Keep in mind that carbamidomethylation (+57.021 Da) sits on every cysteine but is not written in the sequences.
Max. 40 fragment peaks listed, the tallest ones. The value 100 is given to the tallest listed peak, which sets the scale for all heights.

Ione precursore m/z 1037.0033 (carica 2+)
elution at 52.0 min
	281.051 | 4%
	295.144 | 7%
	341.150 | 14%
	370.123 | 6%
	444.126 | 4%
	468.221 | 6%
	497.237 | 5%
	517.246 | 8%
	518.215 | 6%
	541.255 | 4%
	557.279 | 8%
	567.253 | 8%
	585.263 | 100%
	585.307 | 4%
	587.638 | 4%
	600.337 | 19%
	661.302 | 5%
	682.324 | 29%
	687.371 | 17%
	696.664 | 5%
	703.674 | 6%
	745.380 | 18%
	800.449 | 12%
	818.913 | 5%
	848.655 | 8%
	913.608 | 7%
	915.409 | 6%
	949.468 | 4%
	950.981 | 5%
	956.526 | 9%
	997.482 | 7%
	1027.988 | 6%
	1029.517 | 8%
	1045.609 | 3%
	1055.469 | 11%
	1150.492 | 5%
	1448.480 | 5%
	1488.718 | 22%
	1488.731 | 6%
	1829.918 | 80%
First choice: GDAPPFPPFESMLSPDQLK (0.99)
Calculated monoisotopic mass: 2071.9925 Da | Error: -0.2 ppm | Matched intensity: 62% | Protein: Poly(3-hydroxyalkanoate) polymerase (CCNA_01444, A0A0H3C9D4) | Position in protein: 67-85 | Organism: Caulobacter vibrioides | Stretches of unproven order: G1-D2, P5-F6, P8-E10, S11-M12, P15-K19
Explained peaks: b(4) at 341.15 | b(6)-H2O at 567.25 | b(6) at 585.26 | y(5) at 600.34 | b(7) at 682.32 | y(6) at 687.37 | y(7) at 800.45 | y(17)²⁺ at 950.98 | parent-H2O²⁺ at 1027.99 | b(10) at 1055.47 | y(13) at 1488.73 | y(16) at 1829.92

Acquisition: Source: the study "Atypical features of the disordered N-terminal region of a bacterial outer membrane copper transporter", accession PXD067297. Organism: Caulobacter vibrioides NA1000. The sample: strain: NA1000; medium: PYE. The proteins had been digested by trypsin. Which instrument? timsTOF Pro.